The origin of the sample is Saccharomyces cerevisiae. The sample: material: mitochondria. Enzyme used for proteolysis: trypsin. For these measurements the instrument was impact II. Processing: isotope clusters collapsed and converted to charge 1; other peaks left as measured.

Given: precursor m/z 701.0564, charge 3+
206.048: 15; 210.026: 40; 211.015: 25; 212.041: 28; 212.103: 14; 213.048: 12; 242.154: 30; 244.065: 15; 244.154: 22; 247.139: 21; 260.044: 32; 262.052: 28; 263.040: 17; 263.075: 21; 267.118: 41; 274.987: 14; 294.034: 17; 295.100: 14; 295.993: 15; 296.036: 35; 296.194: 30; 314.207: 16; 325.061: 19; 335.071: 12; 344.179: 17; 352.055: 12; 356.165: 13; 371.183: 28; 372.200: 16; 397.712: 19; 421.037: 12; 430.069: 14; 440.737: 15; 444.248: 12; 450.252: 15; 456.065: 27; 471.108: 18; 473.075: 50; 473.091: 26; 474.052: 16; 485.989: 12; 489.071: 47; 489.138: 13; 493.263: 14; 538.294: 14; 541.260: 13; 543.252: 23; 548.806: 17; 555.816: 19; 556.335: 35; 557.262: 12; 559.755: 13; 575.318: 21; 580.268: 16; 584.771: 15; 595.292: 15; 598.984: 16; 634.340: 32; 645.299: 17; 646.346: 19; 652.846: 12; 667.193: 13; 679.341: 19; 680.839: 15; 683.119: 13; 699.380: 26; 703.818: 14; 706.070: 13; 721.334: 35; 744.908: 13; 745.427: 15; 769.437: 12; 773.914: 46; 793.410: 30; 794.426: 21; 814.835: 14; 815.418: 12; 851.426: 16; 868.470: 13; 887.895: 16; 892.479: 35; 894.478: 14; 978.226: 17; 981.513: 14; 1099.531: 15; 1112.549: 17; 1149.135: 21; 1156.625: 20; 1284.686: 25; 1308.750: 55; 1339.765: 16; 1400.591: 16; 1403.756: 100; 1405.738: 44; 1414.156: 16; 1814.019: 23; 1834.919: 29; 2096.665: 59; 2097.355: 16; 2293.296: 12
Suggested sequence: VTLELGGKSPNIVFADAELK, fairly high, 90%
Molecular formula: C95H157N23O30
Monoisotopic mass: 2100.1467 Da
Share of listed intensity explained: 13%
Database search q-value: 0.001
From protein: Potassium-activated aldehyde dehydrogenase, mitochondrial (ALD4, P46367)
Position in protein: 287-306
Stretches of unproven order: V1-L3, E4-L5, G7-N11, A15-K20
Fragment assignments:
646.346 y6
793.410 y7
892.479 y8
744.908 y14(2+)
894.478 y17(2+)
314.207 b3
556.335 b5
548.806 b11(2+)
1308.750 b13
296.194 b3-H2O
868.470 b9-NH3